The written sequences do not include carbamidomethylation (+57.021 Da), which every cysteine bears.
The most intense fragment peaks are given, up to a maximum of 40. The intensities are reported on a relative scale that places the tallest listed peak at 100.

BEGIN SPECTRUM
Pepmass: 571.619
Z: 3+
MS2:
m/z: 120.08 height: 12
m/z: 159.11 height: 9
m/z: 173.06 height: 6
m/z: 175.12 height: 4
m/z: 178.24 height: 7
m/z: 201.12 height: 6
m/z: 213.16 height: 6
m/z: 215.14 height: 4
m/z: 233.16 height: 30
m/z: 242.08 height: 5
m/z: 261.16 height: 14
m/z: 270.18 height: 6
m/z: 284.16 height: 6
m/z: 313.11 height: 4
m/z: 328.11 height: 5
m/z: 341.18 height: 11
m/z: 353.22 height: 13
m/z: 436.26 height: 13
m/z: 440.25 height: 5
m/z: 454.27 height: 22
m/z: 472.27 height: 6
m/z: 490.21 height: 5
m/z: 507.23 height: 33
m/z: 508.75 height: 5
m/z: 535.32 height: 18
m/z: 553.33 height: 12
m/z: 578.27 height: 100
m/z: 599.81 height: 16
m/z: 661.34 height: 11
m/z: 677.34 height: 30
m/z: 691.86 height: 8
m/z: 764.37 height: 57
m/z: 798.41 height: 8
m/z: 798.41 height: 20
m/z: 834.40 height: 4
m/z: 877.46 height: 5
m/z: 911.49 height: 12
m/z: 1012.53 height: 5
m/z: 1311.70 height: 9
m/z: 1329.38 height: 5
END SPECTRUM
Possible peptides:
- DGSAALWTLHATQWR: 0.99
Modified residues: none
Formula: C77H113N23O22
Monoisotopic mass: 1711.8431 Da
Explained intensity: 15%
Backbone bonds with an ion: 8 of 14
Stretches of unproven order: D1-G2, S3-A5, A11-W14
Peak assignments: 173.06 b2; 175.12 y1; 242.08 b3-H2O; 313.11 b4-H2O; 599.81 y9++; 661.34 y5; 798.41 y6; 911.49 y7; 1012.53 y8; 1311.70 y10

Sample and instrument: The study's record names Spodoptera frugiperda and Trichoplusia ni. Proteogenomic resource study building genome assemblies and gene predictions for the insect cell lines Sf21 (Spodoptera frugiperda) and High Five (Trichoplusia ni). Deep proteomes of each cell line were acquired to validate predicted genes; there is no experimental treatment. Recorded for this sample: strain: High Five; material: cells; extract: tryptic peptides, high pH reversed-phase prefractionated; method: MaxQuant Andromeda peak list, HCD FTMS. The peptides result from digestion with trypsin. Processing: isotope clusters collapsed and converted to charge 1; other peaks left as measured.